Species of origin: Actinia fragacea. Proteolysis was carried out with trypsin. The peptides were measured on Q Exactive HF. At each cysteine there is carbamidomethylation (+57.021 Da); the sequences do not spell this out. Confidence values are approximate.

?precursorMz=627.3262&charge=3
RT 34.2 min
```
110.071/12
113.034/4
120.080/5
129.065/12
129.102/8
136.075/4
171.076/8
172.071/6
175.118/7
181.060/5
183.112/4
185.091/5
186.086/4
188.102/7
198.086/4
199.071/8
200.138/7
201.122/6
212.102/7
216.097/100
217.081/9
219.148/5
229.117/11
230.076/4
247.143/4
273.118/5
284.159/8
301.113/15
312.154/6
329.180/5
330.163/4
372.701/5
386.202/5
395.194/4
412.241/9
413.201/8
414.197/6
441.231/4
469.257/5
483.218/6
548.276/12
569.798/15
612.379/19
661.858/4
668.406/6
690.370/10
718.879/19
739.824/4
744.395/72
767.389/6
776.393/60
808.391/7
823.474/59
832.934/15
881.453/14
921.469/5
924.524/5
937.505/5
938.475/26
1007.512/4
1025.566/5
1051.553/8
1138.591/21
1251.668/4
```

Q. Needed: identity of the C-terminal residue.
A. Arginine, i.e. R.

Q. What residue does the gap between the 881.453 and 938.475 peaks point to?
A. That is a gap of 57.022, so it matches glycine (G) (residue mass 57.021).

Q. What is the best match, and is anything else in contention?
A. TNIN(+0.98)GGAISLGHPVGTSGAR
Chance of being right: 0.99

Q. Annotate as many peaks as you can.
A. imm(H) at 110.07, internal GA at 129.07, y(1) at 175.12, internal IS-H2O at 183.11, internal GGA at 186.09, a(2) at 188.10, b(2)-H2O at 198.09, b(2)-NH3 at 199.07, internal IS at 201.12, b(2) at 216.10, internal IN(+0.98) at 229.12, internal N(+0.98)GG at 230.08, internal N(+0.98)GGA at 301.11, b(3)-NH3 at 312.15, b(3) at 329.18, y(8)^2+ at 372.70, y(9)^2+ at 441.23, b(5)-H2O at 483.22, y(6) at 548.28, y(12)^2+ at 569.80, y(14)^2+ at 661.86, y(15)^2+ at 690.37, y(16)^2+ at 718.88, y(8) at 744.40, y(17)-H2O^2+ at 767.39, y(17)^2+ at 776.39, y(18)^2+ at 832.93, y(9) at 881.45, y(10) at 938.48, y(11) at 1051.55, y(12) at 1138.59, y(13) at 1251.67